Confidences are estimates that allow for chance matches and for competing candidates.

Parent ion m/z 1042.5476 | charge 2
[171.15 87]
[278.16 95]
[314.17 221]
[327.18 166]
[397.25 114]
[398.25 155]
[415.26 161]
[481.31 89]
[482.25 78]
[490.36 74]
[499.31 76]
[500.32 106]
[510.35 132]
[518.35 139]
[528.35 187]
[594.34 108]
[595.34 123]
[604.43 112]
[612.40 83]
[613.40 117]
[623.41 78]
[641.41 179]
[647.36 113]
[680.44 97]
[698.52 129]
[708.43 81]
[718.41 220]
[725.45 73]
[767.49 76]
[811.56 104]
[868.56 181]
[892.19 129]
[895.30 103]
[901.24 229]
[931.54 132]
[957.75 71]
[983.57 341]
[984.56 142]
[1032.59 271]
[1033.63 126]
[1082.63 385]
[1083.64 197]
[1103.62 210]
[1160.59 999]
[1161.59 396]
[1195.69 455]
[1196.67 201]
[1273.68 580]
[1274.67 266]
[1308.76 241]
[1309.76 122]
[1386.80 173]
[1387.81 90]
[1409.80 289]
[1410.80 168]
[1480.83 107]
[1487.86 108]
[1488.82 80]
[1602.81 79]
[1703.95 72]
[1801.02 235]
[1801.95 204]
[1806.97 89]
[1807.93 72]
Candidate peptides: {"GILPTDTLLGATNVAENAGEK": "99%"}
Modified residues: none
Chemical formula: C89H150N24O33
Intensity explained: 48%
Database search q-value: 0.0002
Order not shown by the fragments: G1-I2, N13-V14, N17-K21
Matched peaks:
518.35: y5
647.36: y6
718.41: y7
931.54: y9
1032.59: y10
1103.62: y11
1160.59: y12
1273.68: y13
1386.80: y14
1487.86: y15
1602.81: y16
1703.95: y17
1801.02: y18
901.24: y18++
957.75: y19++
171.15: b2
698.52: b7
811.56: b8
500.32: y5-H2O
892.19: y18-H2O++
680.44: b7-H2O
1161.59: y12 13C
1274.67: y13 13C
1387.81: y14 13C
1488.82: y15 13C
1801.95: y18 13C

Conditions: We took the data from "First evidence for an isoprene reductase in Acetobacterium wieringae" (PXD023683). Sample details: organism: enrichment culture (Acetobacterium wieringae and Comamonas sp.); material: cells; medium: H2/bicarbonate minimal medium; treatment: no isoprene; time: 10 days. The enzyme used for digestion was trypsin. Mass spectrometer: Orbitrap Fusion Lumos. Fragmentation method: HCD. The fragment scans are low resolution (about ±0.5 m/z).